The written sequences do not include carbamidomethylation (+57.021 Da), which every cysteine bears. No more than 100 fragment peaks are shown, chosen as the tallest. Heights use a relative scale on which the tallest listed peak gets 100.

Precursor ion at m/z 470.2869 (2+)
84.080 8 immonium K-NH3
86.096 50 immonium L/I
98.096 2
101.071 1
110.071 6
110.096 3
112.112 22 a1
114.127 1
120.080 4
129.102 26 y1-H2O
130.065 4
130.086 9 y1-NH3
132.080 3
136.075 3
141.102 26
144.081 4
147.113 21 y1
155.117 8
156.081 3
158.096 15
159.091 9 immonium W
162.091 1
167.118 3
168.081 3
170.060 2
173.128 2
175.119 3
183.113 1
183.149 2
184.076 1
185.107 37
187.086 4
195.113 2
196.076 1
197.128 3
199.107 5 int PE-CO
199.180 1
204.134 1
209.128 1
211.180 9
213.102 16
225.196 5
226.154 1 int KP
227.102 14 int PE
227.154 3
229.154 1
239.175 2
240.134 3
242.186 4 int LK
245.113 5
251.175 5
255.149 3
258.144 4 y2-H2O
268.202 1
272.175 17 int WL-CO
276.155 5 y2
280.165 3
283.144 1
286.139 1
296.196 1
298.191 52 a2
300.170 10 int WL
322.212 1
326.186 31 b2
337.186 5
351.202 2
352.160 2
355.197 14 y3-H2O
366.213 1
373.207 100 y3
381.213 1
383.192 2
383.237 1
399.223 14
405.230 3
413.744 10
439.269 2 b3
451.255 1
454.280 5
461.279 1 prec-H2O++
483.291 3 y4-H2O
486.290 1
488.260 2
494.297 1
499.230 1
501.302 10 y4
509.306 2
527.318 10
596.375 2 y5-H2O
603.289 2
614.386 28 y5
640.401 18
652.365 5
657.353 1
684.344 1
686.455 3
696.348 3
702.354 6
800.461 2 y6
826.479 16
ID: [Delta:H(2)C(2)]-IWLKPEK (confidence 0.50)

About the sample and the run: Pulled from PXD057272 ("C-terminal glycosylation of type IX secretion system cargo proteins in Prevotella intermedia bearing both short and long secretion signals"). The specimen is from Prevotella intermedia ATCC 25611 = DSM 20706. Conditions of this sample: strain: ATCC 25611; medium: brain-heart infusion and tryptic soy broth with hemin, vitamin K and cysteine; time: 24 h growth. The peptides result from digestion with trypsin. The spectra were recorded on Orbitrap Fusion Lumos.